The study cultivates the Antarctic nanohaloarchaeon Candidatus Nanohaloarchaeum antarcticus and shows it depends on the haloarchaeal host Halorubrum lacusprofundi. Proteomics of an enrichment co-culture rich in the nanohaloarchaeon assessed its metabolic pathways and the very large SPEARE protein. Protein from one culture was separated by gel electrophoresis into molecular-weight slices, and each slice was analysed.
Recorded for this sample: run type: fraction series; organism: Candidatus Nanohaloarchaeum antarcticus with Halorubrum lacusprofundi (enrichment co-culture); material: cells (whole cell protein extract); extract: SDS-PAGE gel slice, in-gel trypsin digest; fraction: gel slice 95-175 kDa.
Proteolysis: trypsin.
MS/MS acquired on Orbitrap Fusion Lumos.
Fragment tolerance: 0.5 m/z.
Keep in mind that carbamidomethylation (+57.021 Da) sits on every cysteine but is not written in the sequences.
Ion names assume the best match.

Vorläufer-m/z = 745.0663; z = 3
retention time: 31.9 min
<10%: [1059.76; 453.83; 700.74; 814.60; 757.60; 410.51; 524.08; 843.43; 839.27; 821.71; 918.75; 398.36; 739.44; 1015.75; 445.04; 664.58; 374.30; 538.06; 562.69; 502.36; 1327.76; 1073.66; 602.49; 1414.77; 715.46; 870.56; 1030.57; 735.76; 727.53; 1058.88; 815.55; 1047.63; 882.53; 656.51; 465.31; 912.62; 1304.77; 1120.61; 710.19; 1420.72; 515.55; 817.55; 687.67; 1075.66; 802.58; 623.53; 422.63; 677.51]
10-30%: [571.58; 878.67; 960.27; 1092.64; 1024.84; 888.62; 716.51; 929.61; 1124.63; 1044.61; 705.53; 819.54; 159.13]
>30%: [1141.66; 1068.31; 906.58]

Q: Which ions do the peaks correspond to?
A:
- imm W, 159.13
- y3, 374.30
- b3, 398.36
- b8²⁺, 453.83
- y8²⁺, 465.31
- y10²⁺, 571.58
- y5, 602.49
- y11²⁺, 664.58
- a6, 677.51
- b6, 705.53
- y6, 716.51
- b7-NH3, 802.58
- b7, 819.54
- y14²⁺, 821.71
- a8, 878.67
- b8-H2O, 888.62
- b8, 906.58
- y8-NH3, 912.62
- y16²⁺, 918.75
- y8, 929.61
- y9, 1044.61
- b9-NH3, 1075.66
- b9, 1092.64
- y10-NH3, 1124.63
- y10, 1141.66
- b11, 1304.77
- y11, 1327.76
- y12, 1414.77

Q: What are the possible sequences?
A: QRLPPLNSWPDNVNLDKAR [near certain, 99%]

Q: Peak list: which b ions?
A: b3, b6, b7, b8, b9 and b11.

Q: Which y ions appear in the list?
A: y3, y5, y6, y8, y9, y10, y11, y12, y14 and y16.

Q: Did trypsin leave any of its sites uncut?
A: n = 2; after R2 and K17.